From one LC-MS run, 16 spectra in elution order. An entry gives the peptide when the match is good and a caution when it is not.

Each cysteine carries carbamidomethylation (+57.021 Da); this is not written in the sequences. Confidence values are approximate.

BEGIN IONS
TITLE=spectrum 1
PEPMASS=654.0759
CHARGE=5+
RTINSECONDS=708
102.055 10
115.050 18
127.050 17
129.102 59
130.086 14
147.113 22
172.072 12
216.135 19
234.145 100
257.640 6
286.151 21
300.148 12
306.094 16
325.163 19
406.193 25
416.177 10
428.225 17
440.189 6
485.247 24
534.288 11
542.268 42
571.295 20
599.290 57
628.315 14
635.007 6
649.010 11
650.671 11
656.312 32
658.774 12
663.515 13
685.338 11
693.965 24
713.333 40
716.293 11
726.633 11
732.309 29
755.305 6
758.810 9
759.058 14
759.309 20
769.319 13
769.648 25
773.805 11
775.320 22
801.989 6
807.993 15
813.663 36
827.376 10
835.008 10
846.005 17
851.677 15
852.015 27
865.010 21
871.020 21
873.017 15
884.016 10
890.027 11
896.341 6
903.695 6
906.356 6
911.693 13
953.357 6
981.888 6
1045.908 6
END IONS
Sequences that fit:
1) (+42.01)-ERAAGGGAGSSEDDAQSRRDEQDDDDKGDSK, 0.70
2) ERAAGGGAGSSEDDAQSRRDEQDDDDK(+42.01)GDSK, 0.20
Same sequence; the site is what is uncertain.
Assigned peaks (best match):
102.055,Imm-E
129.102,y1-H2O
130.086,y1-NH3
147.113,y1
172.072,int(GGG)
216.135,y2-H2O
234.145,y2
325.163,y6^2+
406.193,y4
416.177,int(DDKG)
440.189,y8^2+
534.288,y5
650.671,prec-NH3^5+
693.965,y18^3+
732.309,y19^3+
775.320,y20^3+
835.008,b24^3+
911.693,b26^3+

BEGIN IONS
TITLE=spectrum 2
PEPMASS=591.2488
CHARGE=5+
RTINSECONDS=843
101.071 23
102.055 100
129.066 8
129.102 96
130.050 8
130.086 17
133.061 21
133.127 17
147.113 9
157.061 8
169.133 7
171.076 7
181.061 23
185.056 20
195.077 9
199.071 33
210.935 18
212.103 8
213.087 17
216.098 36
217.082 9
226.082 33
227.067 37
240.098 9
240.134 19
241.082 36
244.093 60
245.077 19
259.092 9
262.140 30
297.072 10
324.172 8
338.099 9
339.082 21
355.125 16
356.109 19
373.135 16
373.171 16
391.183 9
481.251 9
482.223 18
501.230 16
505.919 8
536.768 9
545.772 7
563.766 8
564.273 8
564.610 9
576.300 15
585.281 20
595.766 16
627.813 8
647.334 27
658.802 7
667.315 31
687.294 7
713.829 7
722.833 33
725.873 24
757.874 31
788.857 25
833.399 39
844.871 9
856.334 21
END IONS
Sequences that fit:
1) NEEEDQKEDEEDQNEEKGEAGKEDK with an M+1 precursor, 0.90
Assigned peaks:
101.071,Imm-Q
102.055,Imm-E
129.066,int(AG)
129.102,y1-H2O
130.086,y1-NH3
147.113,y1
216.098,a2
217.082,int(ED-CO)
226.082,b2-H2O
227.067,b2-NH3
241.082,int(EE-H2O)
244.093,b2
245.077,int(ED)
259.092,int(EE)
262.140,y2
324.172,y6^2+
355.125,b3-H2O
356.109,b3-NH3
373.135,b3
373.171,y3-H2O
391.183,y3
481.251,y9^2+
501.230,int(EDQK)
536.768,y10-H2O^2+
545.772,y10^2+
576.300,y5
647.334,y6
658.802,y12-NH3^2+
667.315,y12^2+
722.833,y13-NH3^2+
788.857,y14^2+
833.399,y8
844.871,y15-NH3^2+
856.334,b7-NH3

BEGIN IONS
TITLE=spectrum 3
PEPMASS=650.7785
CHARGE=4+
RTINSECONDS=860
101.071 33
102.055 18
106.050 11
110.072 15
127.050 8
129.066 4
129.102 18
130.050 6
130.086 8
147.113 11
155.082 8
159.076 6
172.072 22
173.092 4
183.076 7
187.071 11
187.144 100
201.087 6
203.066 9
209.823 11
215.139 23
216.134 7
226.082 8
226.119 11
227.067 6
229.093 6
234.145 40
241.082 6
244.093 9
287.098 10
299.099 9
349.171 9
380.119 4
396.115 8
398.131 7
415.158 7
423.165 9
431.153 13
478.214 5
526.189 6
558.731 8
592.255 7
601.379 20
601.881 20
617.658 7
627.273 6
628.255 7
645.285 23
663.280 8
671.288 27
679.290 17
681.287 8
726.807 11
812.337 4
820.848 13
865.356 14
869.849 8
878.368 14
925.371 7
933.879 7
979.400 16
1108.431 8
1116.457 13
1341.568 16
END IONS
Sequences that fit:
1) TLNGGSDAQDGNQPQHNGESNEDSK with an M+1 precursor, 0.90
Assigned peaks:
101.071,Imm-Q
102.055,Imm-E
110.072,Imm-H
129.102,y1-H2O
130.086,y1-NH3
147.113,y1
159.076,int(DA-CO)
172.072,int(NG)
187.071,int(DA)
187.144,a2
203.066,int(SD)
215.139,b2
216.134,y2-H2O
226.119,int(QP)
229.093,int(NGG)
234.145,y2
244.093,int(QD)
287.098,int(DGN)
349.171,y3
415.158,int(QDGN)
478.214,y4
558.731,y10^2+
592.255,y5
627.273,b7-H2O
628.255,b7-NH3
645.285,b7
671.288,y12^2+
679.290,y6
726.807,y13-NH3^2+
812.337,y15-NH3^2+
820.848,y15^2+
865.356,y8
869.849,y16-NH3^2+
878.368,y16^2+
933.879,y17-NH3^2+
979.400,y9
1116.457,y10
1341.568,y12

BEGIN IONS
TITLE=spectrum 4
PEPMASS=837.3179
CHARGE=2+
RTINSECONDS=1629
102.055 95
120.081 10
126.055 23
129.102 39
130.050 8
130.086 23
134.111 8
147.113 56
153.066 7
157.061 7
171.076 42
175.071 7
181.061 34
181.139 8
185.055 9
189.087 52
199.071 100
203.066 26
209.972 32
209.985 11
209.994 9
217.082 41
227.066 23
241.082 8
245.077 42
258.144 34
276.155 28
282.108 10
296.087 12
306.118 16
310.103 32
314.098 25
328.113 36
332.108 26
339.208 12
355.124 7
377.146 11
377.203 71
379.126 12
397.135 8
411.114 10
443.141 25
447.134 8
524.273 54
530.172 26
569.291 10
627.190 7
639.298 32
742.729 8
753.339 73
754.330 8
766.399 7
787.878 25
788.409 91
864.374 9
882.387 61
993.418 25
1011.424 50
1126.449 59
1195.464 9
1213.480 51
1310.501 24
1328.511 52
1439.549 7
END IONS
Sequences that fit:
1) ESEDSDEENDFTEK, 0.99
Assigned peaks:
102.055,a1
120.081,Imm-F
129.102,y1-H2O
130.086,y1-NH3
147.113,y1
175.071,int(DS-CO)
185.055,int(DS-H2O)
189.087,a2
199.071,b2-H2O
203.066,int(DS)
217.082,b2
227.066,int(ED-H2O)
245.077,int(ED)
258.144,y2-H2O
276.155,y2
314.098,int(SED-H2O)
328.113,b3-H2O
332.108,int(SED)
377.146,int(NDF)
377.203,y3
443.141,b4-H2O
447.134,int(EDSD)
524.273,y4
530.172,b5-H2O
639.298,y5
753.339,y6
864.374,y7-H2O
882.387,y7
993.418,y8-H2O
1011.424,y8
1126.449,y9
1195.464,y10-H2O
1213.480,y10
1310.501,y11-H2O
1328.511,y11
1439.549,y12-H2O

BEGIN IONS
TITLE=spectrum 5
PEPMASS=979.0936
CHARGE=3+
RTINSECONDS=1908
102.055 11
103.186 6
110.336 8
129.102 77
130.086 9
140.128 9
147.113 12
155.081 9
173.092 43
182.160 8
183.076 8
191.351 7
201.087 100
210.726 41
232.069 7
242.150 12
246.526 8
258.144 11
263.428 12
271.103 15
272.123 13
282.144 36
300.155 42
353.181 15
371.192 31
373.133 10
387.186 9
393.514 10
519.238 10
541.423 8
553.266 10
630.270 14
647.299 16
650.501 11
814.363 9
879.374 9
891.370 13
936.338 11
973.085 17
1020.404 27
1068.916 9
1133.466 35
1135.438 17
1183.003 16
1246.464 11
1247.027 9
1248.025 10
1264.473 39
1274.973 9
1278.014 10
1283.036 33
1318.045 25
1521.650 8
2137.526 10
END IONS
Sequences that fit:
1) EAVAAEVKNEEEDQKEDEEDQNEEK with an M+1 precursor, 0.85
Assigned peaks:
102.055,a1
129.102,y1-H2O
130.086,y1-NH3
147.113,y1
173.092,a2
183.076,b2-H2O
201.087,b2
242.150,int(AVA)
258.144,y2-H2O
272.123,int(AAE)
282.144,b3-H2O
300.155,b3
353.181,b4-H2O
371.192,b4
373.133,int(NEE)
387.186,y3-H2O
519.238,y4
553.266,b6-H2O
630.270,y5-NH3
647.299,y5
891.370,y7
973.085,prec-NH3^3+
1020.404,y8
1068.916,y17^2+
1135.438,y9
1246.464,y10-H2O
1247.027,y20^2+
1264.473,y10
1318.045,y22^2+

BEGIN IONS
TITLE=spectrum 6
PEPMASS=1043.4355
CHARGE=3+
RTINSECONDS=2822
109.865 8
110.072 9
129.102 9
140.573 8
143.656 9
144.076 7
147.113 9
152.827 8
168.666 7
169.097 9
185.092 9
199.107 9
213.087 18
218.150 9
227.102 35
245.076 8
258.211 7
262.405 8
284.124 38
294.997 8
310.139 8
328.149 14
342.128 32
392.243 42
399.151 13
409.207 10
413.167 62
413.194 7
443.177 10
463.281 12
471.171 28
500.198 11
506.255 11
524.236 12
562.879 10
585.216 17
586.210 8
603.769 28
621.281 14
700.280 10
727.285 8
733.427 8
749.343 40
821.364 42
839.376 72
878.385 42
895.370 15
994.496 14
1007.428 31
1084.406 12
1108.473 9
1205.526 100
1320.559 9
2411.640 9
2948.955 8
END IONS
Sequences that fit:
1) DPAEPETVPDGETPEDENPTEEGADNSSAK with an M+1 precursor, 0.90
Assigned peaks:
129.102,y1-H2O
147.113,y1
169.097,int(PA)
185.092,a2
199.107,int(TP)
213.087,b2
218.150,y2
227.102,int(EP)
245.076,int(ED)
284.124,b3
310.139,int(PET-H2O)
328.149,int(PET)
342.128,int(PED)
399.151,int(PDGE)
413.167,b4
443.177,int(TPED)
471.171,int(PEDE)
500.198,int(PDGET)
506.255,y5
524.236,int(PAEPE)
585.216,int(PEDEN)
621.281,y6
749.343,y8
821.364,b8-H2O
839.376,b8
878.385,y9
895.370,y17^2+
1007.428,y10
1108.473,b11
1205.526,y12
1320.559,b13-H2O

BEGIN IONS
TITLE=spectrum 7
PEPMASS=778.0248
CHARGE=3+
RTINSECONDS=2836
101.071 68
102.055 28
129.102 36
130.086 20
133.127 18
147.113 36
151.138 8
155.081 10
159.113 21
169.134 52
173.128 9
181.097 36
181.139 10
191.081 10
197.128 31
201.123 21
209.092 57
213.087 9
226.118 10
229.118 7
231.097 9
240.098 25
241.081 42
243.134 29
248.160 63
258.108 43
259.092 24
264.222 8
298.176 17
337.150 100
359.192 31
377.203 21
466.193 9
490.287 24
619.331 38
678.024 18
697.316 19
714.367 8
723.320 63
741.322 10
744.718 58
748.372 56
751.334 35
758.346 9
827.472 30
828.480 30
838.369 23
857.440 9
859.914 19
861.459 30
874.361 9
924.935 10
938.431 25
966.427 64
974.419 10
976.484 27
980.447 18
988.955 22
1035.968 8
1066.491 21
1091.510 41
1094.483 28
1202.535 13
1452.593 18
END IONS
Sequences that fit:
1) EPQEERSQQQDDIEELETK with an M+1 precursor, 0.90
Assigned peaks:
101.071,Imm-Q
102.055,a1
129.102,y1-H2O
130.086,y1-NH3
147.113,y1
201.123,int(DI-CO)
209.092,b2-H2O
213.087,int(ET-H2O)
226.118,int(PQ)
229.118,int(DI)
231.097,int(ET)
240.098,int(QE-H2O)
241.081,int(EE-H2O)
243.134,int(IE)
248.160,y2
258.108,int(QE)
259.092,int(EE)
337.150,b3-H2O
359.192,y3-H2O
377.203,y3
466.193,b4-H2O
490.287,y4
619.331,y5
748.372,y6
751.334,b6-H2O
838.369,b7-H2O
859.914,y14^2+
861.459,y7
966.427,b8-H2O
976.484,y8
980.447,y16-NH3^2+
988.955,y16^2+
1091.510,y9
1094.483,b9-H2O
1202.535,y10-NH3
1452.593,b12-H2O

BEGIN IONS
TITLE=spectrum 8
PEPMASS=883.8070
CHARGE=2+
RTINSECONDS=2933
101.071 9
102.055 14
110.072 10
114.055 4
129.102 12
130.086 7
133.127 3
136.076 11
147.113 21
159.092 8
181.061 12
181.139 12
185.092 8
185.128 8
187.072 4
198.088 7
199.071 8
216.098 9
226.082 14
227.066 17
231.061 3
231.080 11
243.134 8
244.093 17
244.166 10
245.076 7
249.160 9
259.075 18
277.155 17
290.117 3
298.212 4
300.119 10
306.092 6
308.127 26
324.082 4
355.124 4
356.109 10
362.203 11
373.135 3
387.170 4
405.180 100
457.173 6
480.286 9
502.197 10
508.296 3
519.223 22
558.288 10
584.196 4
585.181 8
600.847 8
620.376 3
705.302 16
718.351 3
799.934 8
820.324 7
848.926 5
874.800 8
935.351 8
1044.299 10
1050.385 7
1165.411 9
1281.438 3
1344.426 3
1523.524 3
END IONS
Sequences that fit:
1) QDENDDDDDWN(+0.98)PCK, 0.99
Assigned peaks:
101.071,a1
102.055,Imm-E
129.102,y1-H2O
130.086,y1-NH3
147.113,y1
159.092,Imm-W
216.098,a2
226.082,b2-H2O
227.066,b2-NH3
244.093,b2
290.117,y2-NH3
355.124,b3-H2O
356.109,b3-NH3
373.135,b3
387.170,y3-NH3
502.197,y4-NH3
519.223,y4
584.196,b5-H2O
585.181,b5-NH3
705.302,y5
820.324,y6
874.800,prec-H2O^2+
935.351,y7
1044.299,b9-H2O
1050.385,y8
1165.411,y9
1523.524,y12

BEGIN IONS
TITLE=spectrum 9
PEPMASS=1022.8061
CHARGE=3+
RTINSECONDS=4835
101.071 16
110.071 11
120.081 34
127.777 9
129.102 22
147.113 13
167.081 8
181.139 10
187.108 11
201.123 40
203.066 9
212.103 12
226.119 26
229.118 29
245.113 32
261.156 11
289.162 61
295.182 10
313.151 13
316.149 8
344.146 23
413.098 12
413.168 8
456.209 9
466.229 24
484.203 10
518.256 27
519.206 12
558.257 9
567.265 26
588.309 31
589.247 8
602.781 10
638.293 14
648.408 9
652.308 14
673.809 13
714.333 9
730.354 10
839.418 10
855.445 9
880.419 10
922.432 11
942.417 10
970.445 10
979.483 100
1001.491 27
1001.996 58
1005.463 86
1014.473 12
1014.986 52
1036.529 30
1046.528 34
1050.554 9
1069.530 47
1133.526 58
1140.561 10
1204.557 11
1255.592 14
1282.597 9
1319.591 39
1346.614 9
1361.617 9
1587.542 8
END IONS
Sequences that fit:
1) DLDSASGPQVSNFTQTVDAPNSM(+15.99)GLEQNK, 0.90
Assigned peaks:
101.071,Imm-Q
120.081,Imm-F
129.102,y1-H2O
147.113,y1
201.123,a2
229.118,b2
261.156,y2
313.151,int(ASGP)
316.149,a3
344.146,b3
413.168,b4-H2O
484.203,b5-H2O
518.256,y4
558.257,y10-H2O^2+
567.265,y10^2+
589.247,b6
602.781,y11^2+
922.432,y8
970.445,b10
1005.463,y18^2+
1069.530,y10-CH4SO
1133.526,y10
1140.561,y11-CH4SO
1204.557,y11
1255.592,y12-CH4SO
1319.591,y12

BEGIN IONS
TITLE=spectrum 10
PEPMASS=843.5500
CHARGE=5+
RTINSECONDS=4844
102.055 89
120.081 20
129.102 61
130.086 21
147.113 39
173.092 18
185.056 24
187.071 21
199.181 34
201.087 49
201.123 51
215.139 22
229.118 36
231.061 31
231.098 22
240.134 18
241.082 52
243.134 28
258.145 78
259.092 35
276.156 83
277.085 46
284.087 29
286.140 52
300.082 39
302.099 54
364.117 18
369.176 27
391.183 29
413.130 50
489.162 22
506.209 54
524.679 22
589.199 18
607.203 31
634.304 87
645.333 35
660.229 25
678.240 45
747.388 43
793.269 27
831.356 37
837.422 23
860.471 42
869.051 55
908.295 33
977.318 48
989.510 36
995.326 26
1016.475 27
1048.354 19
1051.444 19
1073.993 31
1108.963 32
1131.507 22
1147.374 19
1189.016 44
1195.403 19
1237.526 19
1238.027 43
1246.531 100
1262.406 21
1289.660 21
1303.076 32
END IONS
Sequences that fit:
1) M(+15.99)ESEGGADDSAEEGDLLDDDDNEDRGDDQLELIKDDEK, 0.99
Assigned peaks:
102.055,Imm-E
129.102,y1-H2O
130.086,y1-NH3
147.113,y1
173.092,int(AE-CO)
187.071,int(EG)
201.087,int(AE)
201.123,int(DL-CO)
215.139,int(LE-CO)
229.118,int(DL)
231.061,int(DD)
231.098,int(EE-CO)
241.082,int(EE-H2O)
243.134,int(LE)
258.145,y2-H2O
259.092,int(EE)
276.156,y2
277.085,b2
286.140,int(GDL)
302.099,int(ADD)
364.117,b3
391.183,y3
506.209,y4
607.203,b6
634.304,y5
660.229,b7-H2O
678.240,b7
747.388,y6
793.269,b8
831.356,y21^3+
837.422,y14^2+
860.471,y7
869.051,y22^3+
908.295,b9
977.318,b10-H2O
989.510,y8
995.326,b10
1016.475,y17^2+
1048.354,b11-H2O
1073.993,y18^2+
1131.507,y19^2+
1189.016,y20^2+
1195.403,b12
1237.526,y21-H2O^2+
1238.027,y21-NH3^2+
1246.531,y21^2+
1303.076,y22^2+

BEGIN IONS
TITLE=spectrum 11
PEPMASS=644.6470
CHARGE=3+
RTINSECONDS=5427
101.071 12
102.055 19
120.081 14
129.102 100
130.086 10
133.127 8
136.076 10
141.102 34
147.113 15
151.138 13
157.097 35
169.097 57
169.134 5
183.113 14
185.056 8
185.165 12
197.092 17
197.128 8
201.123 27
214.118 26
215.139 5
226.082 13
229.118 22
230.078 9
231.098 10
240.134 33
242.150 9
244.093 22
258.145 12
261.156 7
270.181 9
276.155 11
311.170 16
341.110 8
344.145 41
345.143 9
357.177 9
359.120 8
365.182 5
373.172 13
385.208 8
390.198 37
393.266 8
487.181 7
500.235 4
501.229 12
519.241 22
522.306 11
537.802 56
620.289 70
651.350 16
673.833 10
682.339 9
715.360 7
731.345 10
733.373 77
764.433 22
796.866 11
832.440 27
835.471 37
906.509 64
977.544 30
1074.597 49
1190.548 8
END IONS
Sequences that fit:
1) GVLDDLQDNEVLTENEK with an M+1 precursor, 0.90
Assigned peaks:
101.071,Imm-Q
102.055,Imm-E
129.102,a2
130.086,y1-NH3
147.113,y1
157.097,b2
258.145,y2-H2O
270.181,b3
276.155,y2
341.110,int(DNE-H2O)
344.145,int(LDD)
345.143,int(TEN)
357.177,int(DLQ)
359.120,int(DNE)
373.172,y3-NH3
385.208,b4
390.198,y3
487.181,int(QDNE)
500.235,b5
501.229,y4-H2O
519.241,y4
620.289,y5
715.360,y6-H2O
733.373,y6
832.440,y7
1190.548,y10

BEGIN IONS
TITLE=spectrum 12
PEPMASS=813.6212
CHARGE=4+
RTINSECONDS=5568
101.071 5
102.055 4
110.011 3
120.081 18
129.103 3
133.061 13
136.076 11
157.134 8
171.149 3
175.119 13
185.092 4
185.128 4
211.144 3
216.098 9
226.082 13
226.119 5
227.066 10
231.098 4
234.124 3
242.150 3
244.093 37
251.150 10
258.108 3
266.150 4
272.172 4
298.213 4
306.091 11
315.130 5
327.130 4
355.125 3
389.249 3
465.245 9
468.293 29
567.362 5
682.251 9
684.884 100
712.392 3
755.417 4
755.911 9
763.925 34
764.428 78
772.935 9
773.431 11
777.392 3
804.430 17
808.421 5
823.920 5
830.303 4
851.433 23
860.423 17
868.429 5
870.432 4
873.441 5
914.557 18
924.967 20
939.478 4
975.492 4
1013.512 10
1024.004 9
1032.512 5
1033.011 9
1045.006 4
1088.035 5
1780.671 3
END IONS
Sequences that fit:
1) DQAENEDGAQENTFSMDPQLERQVETIR with an M+1 precursor, 0.90
Assigned peaks:
101.071,Imm-Q
102.055,Imm-E
120.081,Imm-F
175.119,y1
216.098,a2
226.082,b2-H2O
227.066,b2-NH3
244.093,b2
315.130,b3
389.249,y3
684.884,y11^2+
851.433,y14^2+
924.967,y15^2+
975.492,y16^2+
1024.004,y17-NH3^2+
1032.512,y17^2+
1033.011,y17^2+ 13C
1088.035,y18-H2O^2+

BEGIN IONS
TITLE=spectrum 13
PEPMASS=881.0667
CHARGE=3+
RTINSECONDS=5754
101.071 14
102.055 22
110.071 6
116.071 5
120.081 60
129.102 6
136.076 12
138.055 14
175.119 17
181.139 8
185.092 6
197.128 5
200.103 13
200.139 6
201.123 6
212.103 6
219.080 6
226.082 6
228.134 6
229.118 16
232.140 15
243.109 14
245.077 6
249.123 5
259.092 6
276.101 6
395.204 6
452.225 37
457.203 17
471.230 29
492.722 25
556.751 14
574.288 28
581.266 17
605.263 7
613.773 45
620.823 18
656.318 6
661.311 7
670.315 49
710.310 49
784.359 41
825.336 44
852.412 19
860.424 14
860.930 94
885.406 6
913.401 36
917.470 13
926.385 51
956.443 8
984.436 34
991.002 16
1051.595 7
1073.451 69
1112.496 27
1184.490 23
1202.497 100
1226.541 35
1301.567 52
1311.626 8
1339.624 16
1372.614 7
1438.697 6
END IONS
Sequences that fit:
1) ARENPSEEAQNLVEFTDEEGYGR with an M+1 precursor, 0.90
Assigned peaks:
101.071,Imm-Q
102.055,Imm-E
120.081,Imm-F
136.076,Imm-Y
175.119,y1
185.092,int(PS)
200.103,int(AQ)
200.139,int(NL-CO)
201.123,int(VE-CO)
212.103,int(NP)
228.134,int(NL)
229.118,int(VE)
232.140,y2
243.109,int(QN)
245.077,int(DE)
249.123,int(FT)
259.092,int(EE)
395.204,y3
452.225,y4
457.203,b8^2+
471.230,b4
492.722,b9^2+
556.751,b10^2+
581.266,y5
605.263,b11-NH3^2+
613.773,b11^2+
661.311,b12-H2O^2+
670.315,b12^2+
710.310,y6
784.359,b7
825.336,y7
885.406,a8
913.401,b8
926.385,y8
956.443,a9
984.436,b9
1073.451,y9
1112.496,b10
1184.490,y10-H2O
1202.497,y10
1226.541,b11
1301.567,y11
1311.626,a12
1339.624,b12
1438.697,b13

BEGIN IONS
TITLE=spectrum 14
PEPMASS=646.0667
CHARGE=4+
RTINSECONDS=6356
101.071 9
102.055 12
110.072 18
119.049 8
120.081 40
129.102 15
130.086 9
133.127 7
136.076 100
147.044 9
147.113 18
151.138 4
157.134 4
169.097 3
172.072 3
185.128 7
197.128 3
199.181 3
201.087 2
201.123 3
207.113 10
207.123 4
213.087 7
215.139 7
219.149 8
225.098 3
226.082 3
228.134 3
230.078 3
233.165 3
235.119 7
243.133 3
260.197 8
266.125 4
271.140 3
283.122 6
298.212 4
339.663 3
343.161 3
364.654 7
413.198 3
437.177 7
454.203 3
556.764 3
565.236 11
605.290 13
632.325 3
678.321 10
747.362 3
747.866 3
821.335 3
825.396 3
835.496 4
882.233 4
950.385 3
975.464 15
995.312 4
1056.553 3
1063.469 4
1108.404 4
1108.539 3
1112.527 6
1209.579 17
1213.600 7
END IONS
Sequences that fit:
1) YPDSHQLFVGNLPHDIDENELK with an M+1 precursor, 0.90
Assigned peaks:
101.071,Imm-Q
102.055,Imm-E
110.072,Imm-H
120.081,Imm-F
129.102,y1-H2O
130.086,y1-NH3
136.076,Imm-Y
147.113,y1
172.072,int(GN)
207.123,int(PH-CO)
213.087,int(PD)
215.139,int(EL-CO)
225.098,int(SH)
228.134,int(NL)
235.119,int(PH)
243.133,int(EL)
260.197,y2
266.125,int(HQ)
271.140,int(VGN)
364.654,b6^2+
437.177,int(PDSH)
556.764,y9^2+
565.236,int(PDSHQ)
605.290,y10^2+
632.325,y5
678.321,int(PDSHQL)
975.464,y8
1112.527,y9
1209.579,y10

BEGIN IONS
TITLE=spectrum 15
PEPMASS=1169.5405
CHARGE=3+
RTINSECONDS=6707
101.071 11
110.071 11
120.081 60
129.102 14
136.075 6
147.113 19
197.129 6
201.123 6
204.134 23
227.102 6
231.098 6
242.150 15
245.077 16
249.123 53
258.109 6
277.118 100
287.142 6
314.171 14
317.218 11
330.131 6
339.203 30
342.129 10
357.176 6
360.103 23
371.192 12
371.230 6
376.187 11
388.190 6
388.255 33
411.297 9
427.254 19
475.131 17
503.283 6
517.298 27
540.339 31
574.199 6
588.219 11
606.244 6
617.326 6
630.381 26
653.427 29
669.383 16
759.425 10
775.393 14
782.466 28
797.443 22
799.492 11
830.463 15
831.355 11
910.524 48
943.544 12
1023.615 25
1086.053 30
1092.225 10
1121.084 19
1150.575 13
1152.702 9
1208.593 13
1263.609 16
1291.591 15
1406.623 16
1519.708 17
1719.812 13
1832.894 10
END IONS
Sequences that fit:
1) FEVDDEDLQDEPLQITVLDHDTYSANDAIGK with an M+1 precursor, 0.80
2) FEVDDEDLQ(+0.98)DEPLQITVLDHDTYSANDAIGK, 0.10
The 1 Da shift has two readings: isotope or deamidation.
Assigned peaks (best match):
101.071,Imm-Q
110.071,Imm-H
120.081,Imm-F
129.102,y1-H2O
136.075,Imm-Y
147.113,y1
201.123,int(TV)
204.134,y2
227.102,int(EP)
242.150,int(LQ)
245.077,int(DE)
249.123,a2
277.118,b2
317.218,y3
330.131,int(VDD)
339.203,int(PLQ)
342.129,int(DEP)
357.176,int(DLQ)
360.103,int(DDE)
371.230,y4-NH3
376.187,b3
388.255,y4
475.131,int(DDED)
503.283,y5
606.244,b5
617.326,y6
775.393,y8
1086.053,y20^2+
1150.575,y21^2+
1263.609,y23-NH3^2+
1291.591,y12
1406.623,y13
1519.708,y14
1719.812,y16
1832.894,y17

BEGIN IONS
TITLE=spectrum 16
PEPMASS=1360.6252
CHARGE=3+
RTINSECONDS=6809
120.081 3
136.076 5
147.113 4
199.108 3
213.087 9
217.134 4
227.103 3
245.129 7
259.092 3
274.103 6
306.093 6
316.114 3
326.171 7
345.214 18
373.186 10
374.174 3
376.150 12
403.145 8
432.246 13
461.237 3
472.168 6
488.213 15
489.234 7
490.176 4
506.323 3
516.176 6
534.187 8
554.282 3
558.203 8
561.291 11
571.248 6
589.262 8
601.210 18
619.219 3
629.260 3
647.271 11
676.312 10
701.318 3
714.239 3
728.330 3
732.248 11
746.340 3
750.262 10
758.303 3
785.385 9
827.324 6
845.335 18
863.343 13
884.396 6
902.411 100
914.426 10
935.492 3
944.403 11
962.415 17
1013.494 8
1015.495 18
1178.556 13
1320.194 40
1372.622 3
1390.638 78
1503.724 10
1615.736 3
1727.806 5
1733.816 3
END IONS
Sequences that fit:
1) SESGEEMLVPFQDTPVEVEQNTELPDYLPEDESPTK with an M+1 precursor, 0.90
Assigned peaks:
120.081,Imm-F
136.076,Imm-Y
147.113,y1
199.108,int(TP)
213.087,int(PD)
217.134,int(PF-CO)
227.103,int(PE)
245.129,int(PF)
259.092,int(EE)
274.103,int(ESG)
316.114,int(GEE)
326.171,int(PVE)
345.214,y3
373.186,int(PFQ)
374.174,int(EML)
376.150,int(PDY)
403.145,int(ESGE)
432.246,y4
472.168,b5-H2O
488.213,int(PFQD)
489.234,int(LPDY)
490.176,b5
554.282,int(PVEVE)
558.203,int(PEDES)
561.291,y5
589.262,int(PFQDT)
601.210,b6-H2O
619.219,b6
676.312,y6
732.248,b7-H2O
750.262,b7
845.335,b8-H2O
863.343,b8
884.396,y8-H2O
902.411,y8
944.403,b9-H2O
962.415,b9
1015.495,y9
1178.556,y10
1372.622,y12-H2O
1390.638,y12
1503.724,y13
1615.736,y14-NH3
1733.816,y15

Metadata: The specimen is from Homo sapiens. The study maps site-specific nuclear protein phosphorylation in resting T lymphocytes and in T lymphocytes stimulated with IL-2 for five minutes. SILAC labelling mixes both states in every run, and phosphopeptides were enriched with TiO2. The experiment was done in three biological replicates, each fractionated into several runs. Conditions of this sample: material: T lymphocyte nuclei; extract: TiO2 phosphopeptide enrichment; silac mix: resting vs IL-2 stimulated 5 min. Proteins were proteolysed with trypsin. The fragmentation method was HCD.